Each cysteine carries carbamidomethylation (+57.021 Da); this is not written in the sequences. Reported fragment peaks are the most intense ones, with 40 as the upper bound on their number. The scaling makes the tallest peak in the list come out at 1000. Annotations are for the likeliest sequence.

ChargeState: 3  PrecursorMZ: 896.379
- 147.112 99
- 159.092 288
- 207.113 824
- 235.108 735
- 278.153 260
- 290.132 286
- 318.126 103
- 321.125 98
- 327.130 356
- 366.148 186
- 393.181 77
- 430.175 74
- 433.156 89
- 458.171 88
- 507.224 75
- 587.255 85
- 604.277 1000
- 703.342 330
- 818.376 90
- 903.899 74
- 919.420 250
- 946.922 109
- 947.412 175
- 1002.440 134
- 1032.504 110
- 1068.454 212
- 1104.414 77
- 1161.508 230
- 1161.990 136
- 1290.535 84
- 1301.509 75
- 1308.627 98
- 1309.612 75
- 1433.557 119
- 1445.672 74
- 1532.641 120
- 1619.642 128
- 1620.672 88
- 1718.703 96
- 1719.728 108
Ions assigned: y1 +K (147.11) | y2 +M (278.15) | y3 +D (393.18) | y4 +N (507.22) | y5 +P (604.28) | y6 +V (703.34) | y7 +D (818.38) | y8 +T (919.42) | y9 +I (1032.50) | y12 +HFE (1445.67) | y19²⁺ (1068.45) | b2 +AY (235.11) | b3 +M (366.15) | y5-NH3 (587.26) | a2 (207.11) | internal-MW-CO (290.13) | internal-MW (318.13) | internal-PND (327.13) | internal-WDQ (430.18) | internal-MWD (433.16) | internal-PNDM (458.17) | W immonium (159.09)
Peptide call: AYMWDQSGMGDHFEITDVPNDMK
Posterior probability: 99%
Modified residues: none
Monoisotopic mass: 2686.1138 Da
Protein match: Elongation factor G 1 (fusA1, Q6MJ13)

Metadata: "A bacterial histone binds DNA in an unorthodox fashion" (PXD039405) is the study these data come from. Sample conditions: organism: Bdellovibrio bacteriovorus; material: cells; extract: whole cell extract; method: Q Exactive, HCD, 120 min gradient. Digestion of the proteins employed trypsin. Fragmentation = HCD.